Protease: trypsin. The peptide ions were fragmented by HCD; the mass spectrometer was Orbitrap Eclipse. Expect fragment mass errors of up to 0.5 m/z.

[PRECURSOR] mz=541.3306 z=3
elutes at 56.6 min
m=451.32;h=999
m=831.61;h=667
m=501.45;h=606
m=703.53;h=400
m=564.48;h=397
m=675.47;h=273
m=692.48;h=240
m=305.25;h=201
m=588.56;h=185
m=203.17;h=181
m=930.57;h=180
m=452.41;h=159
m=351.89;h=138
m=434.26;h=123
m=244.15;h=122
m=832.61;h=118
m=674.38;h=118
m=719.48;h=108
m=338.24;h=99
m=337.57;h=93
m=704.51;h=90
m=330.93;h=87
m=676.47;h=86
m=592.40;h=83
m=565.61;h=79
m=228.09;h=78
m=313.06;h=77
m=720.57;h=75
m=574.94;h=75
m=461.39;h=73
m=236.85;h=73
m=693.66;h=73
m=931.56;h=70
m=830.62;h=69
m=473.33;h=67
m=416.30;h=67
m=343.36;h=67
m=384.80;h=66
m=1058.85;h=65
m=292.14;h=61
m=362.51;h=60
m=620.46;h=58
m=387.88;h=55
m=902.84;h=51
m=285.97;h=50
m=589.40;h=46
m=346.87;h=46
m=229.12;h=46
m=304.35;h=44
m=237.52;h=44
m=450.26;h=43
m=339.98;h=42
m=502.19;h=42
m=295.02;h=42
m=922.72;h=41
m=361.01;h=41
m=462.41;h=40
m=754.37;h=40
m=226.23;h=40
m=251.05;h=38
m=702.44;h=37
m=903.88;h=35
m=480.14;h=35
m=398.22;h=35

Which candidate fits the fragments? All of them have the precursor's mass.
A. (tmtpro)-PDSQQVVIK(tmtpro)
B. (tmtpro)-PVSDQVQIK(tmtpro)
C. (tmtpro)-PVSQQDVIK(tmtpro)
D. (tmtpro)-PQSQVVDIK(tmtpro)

Select B ((tmtpro)-PVSDQVQIK(tmtpro)). b and y ions that find a matching peak: 4 for A, 11 for B, 6 for C and 5 for D.

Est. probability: 0.99
Peaks accounted for:
451.32 y1
831.61 b5
501.45 b2
703.53 b4
564.48 y2
675.47 y3-NH3 or a4
692.48 y3
588.56 b3
930.57 b6
452.41 y1 isotope
434.26 y1-NH3
832.61 b5 isotope
704.51 b4 isotope
565.61 y2 isotope
693.66 y3 isotope
931.56 b6 isotope
473.33 a2
416.30 b5²⁺
1058.85 b7
589.40 b3 isotope